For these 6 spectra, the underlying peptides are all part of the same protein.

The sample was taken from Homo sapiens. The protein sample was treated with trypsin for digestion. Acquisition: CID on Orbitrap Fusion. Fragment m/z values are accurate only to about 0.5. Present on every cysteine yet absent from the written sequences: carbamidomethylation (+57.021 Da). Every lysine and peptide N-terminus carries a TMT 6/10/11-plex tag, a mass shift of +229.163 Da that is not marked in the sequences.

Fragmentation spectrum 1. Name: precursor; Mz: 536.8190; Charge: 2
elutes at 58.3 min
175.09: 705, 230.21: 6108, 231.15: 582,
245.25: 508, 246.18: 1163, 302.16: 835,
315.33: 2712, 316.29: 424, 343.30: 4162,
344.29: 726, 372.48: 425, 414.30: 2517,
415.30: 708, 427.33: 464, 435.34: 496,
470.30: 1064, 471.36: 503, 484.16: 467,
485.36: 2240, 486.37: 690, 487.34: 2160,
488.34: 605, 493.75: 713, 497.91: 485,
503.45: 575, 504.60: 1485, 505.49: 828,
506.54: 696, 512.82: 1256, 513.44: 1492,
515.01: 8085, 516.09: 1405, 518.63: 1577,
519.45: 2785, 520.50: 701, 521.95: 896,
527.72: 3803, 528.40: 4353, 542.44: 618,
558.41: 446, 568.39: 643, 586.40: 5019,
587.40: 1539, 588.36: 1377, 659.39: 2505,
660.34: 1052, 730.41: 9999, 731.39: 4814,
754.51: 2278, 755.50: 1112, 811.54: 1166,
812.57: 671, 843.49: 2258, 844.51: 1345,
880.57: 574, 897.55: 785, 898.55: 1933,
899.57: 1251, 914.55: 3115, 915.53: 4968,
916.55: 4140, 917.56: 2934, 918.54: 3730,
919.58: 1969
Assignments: 175.09 = y(1) | 487.34 = y(5) | 588.36 = y(6) | 659.39 = y(7) | 730.41 = y(8) | 343.30 = b(1) | 414.30 = b(2) | 485.36 = b(3) | 586.40 = b(4) | 754.51 = b(6) | 811.54 = b(7) | 898.55 = b(8) | 245.25 = y(2)-NH3 | 302.16 = y(3)-NH3 | 470.30 = y(5)-NH3 | 568.39 = b(4)-H2O | 880.57 = b(8)-H2O | 315.33 = a(1) | 558.41 = a(4) | 527.72 = precursor-H2O^2 | 415.30 = b(2) iso1 | 486.37 = b(3) iso1 | 488.34 = y(5) iso1 | 587.40 = b(4) iso1 | 660.34 = y(7) iso1 | 731.39 = y(8) iso1 | 755.50 = b(6) iso1 | 812.57 = b(7) iso1 | 899.57 = b(8) iso1
Hits:
#1 IAATPAGSR (prob. 99%)

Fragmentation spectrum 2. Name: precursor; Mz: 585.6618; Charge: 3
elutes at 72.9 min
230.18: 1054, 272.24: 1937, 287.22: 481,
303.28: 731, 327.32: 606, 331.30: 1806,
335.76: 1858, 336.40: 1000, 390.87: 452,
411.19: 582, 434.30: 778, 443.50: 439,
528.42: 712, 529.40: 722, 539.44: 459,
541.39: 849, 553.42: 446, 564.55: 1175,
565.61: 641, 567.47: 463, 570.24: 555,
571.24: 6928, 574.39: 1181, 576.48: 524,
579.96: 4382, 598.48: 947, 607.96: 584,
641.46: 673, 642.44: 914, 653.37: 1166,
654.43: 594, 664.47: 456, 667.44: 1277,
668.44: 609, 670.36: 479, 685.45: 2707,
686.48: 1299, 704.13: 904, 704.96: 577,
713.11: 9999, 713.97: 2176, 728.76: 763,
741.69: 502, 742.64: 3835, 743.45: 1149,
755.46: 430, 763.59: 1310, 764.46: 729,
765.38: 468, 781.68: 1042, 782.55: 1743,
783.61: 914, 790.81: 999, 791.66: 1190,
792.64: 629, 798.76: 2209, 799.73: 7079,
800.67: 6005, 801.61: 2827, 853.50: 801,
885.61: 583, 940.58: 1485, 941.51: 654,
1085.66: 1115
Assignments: 272.24 = y(2) | 670.36 = y(5) | 335.76 = y(5)^2 | 799.73 = y(6) | 607.96 = y(11)^2 | 713.11 = y(13)^2 | 331.30 = b(1) | 541.39 = b(3) | 598.48 = b(4) | 685.45 = b(5) | 885.61 = b(7) | 1085.66 = b(9) | 742.64 = b(12)^2 | 790.81 = b(13)^2 | 539.44 = y(4)-NH3 | 653.37 = y(5)-NH3 | 853.50 = y(7)-NH3 | 704.13 = y(13)-H2O^2 | 667.44 = b(5)-H2O | 434.30 = b(7)-H2O^2 | 303.28 = a(1) | 654.43 = y(5)-NH3 iso1 | 668.44 = b(5)-H2O iso1 | 686.48 = b(5) iso1
Hits:
#1 TPLGSISAENQRPR (prob. 99%)

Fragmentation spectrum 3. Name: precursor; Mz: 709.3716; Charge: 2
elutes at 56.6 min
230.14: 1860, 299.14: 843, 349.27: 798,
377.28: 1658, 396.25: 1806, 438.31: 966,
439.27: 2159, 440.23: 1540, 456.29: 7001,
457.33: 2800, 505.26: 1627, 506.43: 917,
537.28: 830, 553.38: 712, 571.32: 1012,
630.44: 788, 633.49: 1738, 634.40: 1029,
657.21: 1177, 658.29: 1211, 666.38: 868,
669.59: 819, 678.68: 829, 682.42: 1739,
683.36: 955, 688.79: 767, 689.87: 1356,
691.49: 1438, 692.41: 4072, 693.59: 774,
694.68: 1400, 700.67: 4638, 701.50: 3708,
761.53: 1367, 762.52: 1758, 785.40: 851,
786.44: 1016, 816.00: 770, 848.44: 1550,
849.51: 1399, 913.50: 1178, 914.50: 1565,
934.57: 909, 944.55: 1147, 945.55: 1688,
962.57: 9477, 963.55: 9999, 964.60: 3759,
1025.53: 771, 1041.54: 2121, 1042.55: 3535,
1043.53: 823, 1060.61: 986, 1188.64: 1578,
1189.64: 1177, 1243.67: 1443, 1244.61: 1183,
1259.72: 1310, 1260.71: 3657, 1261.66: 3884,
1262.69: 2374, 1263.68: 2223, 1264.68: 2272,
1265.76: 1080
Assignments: 456.29 = y(4) | 785.40 = y(7) | 913.50 = y(8) | 1041.54 = y(9) | 377.28 = b(1) | 505.26 = b(2) | 633.49 = b(3) | 761.53 = b(4) | 848.44 = b(5) | 962.57 = b(6) | 1243.67 = b(9) | 438.31 = y(4)-H2O | 439.27 = y(4)-NH3 | 553.38 = y(5)-NH3 | 944.55 = b(6)-H2O | 945.55 = b(6)-NH3 | 1042.55 = b(7)-NH3 | 349.27 = a(1) | 934.57 = a(6) | 700.67 = precursor-H2O^2 | 457.33 = y(4) iso1 | 1043.53 = b(7)-NH3 iso1 | 1244.61 = b(9) iso1
Hits:
#1 FQQQSNPPSR (prob. 99%)

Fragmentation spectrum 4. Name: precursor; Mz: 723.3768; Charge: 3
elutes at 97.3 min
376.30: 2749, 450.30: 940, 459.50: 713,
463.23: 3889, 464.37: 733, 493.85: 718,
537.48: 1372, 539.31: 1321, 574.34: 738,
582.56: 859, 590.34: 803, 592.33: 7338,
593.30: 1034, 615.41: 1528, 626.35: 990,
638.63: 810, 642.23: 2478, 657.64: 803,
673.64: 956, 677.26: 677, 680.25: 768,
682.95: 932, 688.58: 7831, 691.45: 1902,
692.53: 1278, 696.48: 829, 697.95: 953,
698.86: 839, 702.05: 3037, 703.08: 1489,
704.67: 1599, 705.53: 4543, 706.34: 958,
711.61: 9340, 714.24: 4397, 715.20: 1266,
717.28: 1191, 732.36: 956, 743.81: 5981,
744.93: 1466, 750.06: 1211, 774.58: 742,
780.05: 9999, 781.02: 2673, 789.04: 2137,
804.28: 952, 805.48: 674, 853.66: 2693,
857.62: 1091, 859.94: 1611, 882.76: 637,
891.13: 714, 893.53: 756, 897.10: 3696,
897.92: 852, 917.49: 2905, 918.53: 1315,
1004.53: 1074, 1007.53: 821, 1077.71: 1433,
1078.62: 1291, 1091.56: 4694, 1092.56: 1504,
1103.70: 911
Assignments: 376.30 = y(1) | 463.23 = y(2) | 592.33 = y(3) | 705.53 = y(4) | 893.53 = y(6) | 1077.71 = y(8) | 539.31 = y(8)^2 | 626.35 = y(10)^2 | 682.95 = y(11)^2 | 804.28 = b(5) | 917.49 = b(6) | 459.50 = b(6)^2 | 1004.53 = b(7) | 1091.56 = b(8) | 638.63 = b(10)^2 | 732.36 = b(12)^2 | 853.66 = b(14)^2 | 897.10 = b(15)^2 | 537.48 = b(8)-H2O^2 | 780.05 = b(13)-H2O^2 | 789.04 = b(13)^2 or y(13)-H2O^2 | 464.37 = y(2) iso1 | 593.30 = y(3) iso1 | 706.34 = y(4) iso1 | 918.53 = b(6) iso1 | 1092.56 = b(8) iso1
Hits:
#1 SPCETISSPSSTLESK (prob. 99%)

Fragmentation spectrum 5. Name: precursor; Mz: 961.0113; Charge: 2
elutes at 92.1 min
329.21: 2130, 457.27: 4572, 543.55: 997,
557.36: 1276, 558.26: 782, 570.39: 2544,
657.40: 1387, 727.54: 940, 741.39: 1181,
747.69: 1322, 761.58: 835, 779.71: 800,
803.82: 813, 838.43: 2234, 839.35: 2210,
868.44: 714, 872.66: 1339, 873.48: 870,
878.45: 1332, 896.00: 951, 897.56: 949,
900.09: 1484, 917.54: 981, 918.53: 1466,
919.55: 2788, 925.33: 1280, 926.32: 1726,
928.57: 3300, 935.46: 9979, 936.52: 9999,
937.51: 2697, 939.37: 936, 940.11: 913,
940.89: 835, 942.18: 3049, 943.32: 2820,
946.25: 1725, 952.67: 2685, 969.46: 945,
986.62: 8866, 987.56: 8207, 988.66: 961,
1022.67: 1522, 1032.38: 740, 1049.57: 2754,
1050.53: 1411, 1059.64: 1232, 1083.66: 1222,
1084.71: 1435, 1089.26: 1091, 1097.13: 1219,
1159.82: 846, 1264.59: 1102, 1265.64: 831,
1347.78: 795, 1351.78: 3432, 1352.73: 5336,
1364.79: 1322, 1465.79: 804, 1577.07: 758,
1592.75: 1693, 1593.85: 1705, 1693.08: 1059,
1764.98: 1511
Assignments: 557.36 = y(5) | 741.39 = y(7) | 838.43 = y(8) | 935.46 = y(9) | 1049.57 = y(10) | 1264.59 = y(12) | 1351.78 = y(13) | 1592.75 = y(15) | 457.27 = b(2) | 570.39 = b(3) | 657.40 = b(4) | 872.66 = b(6) | 986.62 = b(7) | 1083.66 = b(8) | 1364.79 = b(11) | 917.54 = y(9)-H2O | 918.53 = y(9)-NH3 | 1032.38 = y(10)-NH3 | 727.54 = b(5)-NH3 | 969.46 = b(7)-NH3 | 1347.78 = b(11)-NH3 | 329.21 = y(3) or b(1) | 873.48 = b(6) iso1 | 1050.53 = y(10) iso1 | 1265.64 = y(12) iso1 | 1593.85 = y(15) iso1
Hits:
#1 VQISSQNPPPSPMPGR (prob. 99%)

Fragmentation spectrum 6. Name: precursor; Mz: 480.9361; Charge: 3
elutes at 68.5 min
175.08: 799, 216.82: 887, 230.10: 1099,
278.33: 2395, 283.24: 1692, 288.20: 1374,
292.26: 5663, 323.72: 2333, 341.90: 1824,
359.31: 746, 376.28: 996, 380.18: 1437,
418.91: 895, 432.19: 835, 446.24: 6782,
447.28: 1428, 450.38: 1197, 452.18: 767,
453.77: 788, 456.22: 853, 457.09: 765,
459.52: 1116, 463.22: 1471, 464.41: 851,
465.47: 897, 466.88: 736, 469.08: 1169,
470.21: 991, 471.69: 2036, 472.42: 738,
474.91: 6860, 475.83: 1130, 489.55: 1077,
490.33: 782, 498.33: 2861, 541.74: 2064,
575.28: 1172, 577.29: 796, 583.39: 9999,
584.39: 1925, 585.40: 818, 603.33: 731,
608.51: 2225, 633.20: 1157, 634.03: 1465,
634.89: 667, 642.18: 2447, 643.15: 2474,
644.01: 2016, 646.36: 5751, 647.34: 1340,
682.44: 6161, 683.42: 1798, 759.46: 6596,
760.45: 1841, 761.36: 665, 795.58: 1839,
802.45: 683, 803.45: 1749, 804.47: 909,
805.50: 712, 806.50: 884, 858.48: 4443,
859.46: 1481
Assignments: 175.08 = y(1) | 288.20 = y(2) | 359.31 = y(3) | 446.24 = y(4) | 583.39 = y(5) | 292.26 = y(5)^2 | 682.44 = y(6) | 341.90 = y(6)^2 | 795.58 = y(7) | 575.28 = b(3) | 646.36 = b(4) | 759.46 = b(5) | 858.48 = b(6) | 498.33 = b(7)^2 | 541.74 = b(8)^2 | 577.29 = b(9)^2 | 634.03 = b(10)^2 | 474.91 = precursor-H2O^3 | 447.28 = y(4) iso1 | 584.39 = y(5) iso1 | 647.34 = b(4) iso1 | 683.42 = y(6) iso1 | 760.45 = b(5) iso1 | 859.46 = b(6) iso1
Hits:
#1 GQCALVHSALR (prob. 99%)

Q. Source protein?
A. Protein TANC1 (TANC1, Q9C0D5).